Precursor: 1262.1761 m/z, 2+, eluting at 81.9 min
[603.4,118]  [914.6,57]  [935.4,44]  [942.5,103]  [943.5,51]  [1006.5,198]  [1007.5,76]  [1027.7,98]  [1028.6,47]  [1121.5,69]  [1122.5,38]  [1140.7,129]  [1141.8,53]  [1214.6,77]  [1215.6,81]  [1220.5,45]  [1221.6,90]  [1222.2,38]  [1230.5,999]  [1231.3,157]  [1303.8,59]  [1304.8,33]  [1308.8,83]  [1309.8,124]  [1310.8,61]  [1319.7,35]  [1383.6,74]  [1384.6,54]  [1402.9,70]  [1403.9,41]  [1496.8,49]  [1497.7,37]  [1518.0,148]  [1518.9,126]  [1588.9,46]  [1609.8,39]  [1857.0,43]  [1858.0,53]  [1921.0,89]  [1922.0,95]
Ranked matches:
1) (tmtpro)-IGQPTLLLYVDAGPETM(ox)TQR - 90%
PTMs: a TMTpro tag on the N-terminus and oxidation on M17 | Chemical formula: C105[13C]7H184N26[15N]2O35S | Monoisotopic mass: 2522.3375 Da | Intensity explained: 49% | Bond coverage: 8 of 19 | Precursor neutral mass: 2522.338 Da | Order taken from the database: I1-Q3, P4-L6, G13-R20
Assigned peaks:
[603.4,118](b3)  [914.6,57](b6)  [935.4,44](y8)  [942.5,103](?)  [943.5,51](?)  [1006.5,198](y9)  [1007.5,76](y9 13C)  [1027.7,98](b7)  [1028.6,47](b7 13C)  [1121.5,69](y10)  [1122.5,38](y10 13C)  [1140.7,129](b8)  [1141.8,53](b8 13C)  [1214.6,77](?)  [1215.6,81](?)  [1220.5,45](y11)  [1221.6,90](?)  [1222.2,38](?)  [1230.5,999](?)  [1231.3,157](?)  [1303.8,59](b9)  [1304.8,33](b9 13C)  [1308.8,83](?)  [1309.8,124](?)  [1310.8,61](?)  [1319.7,35](?)  [1383.6,74](y12)  [1384.6,54](y12 13C)  [1402.9,70](b10)  [1403.9,41](b10 13C)  [1496.8,49](y13)  [1497.7,37](y13 13C)  [1518.0,148](b11)  [1518.9,126](b11 13C)  [1588.9,46](b12)  [1609.8,39](y14)  [1857.0,43](?)  [1858.0,53](?)  [1921.0,89](y17)  [1922.0,95](y17 13C)

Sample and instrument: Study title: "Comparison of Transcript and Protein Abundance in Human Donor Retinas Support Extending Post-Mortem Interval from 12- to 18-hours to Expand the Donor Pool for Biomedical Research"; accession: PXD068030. Sample origin: Homo sapiens. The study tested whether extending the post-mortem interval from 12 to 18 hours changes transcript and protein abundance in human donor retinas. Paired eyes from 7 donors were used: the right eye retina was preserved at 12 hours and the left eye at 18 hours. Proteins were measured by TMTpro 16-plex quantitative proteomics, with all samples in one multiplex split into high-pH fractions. Experimental condition: material: retina (macular punch inferior to fovea); mixed in multiplex: post-mortem interval 12 h and 18 h, 7 donors; fraction: high pH fraction 29% acetonitrile. Digestion: trypsin. These are CID spectra acquired on Orbitrap Eclipse. The fragment scans are low resolution (about ±0.5 m/z).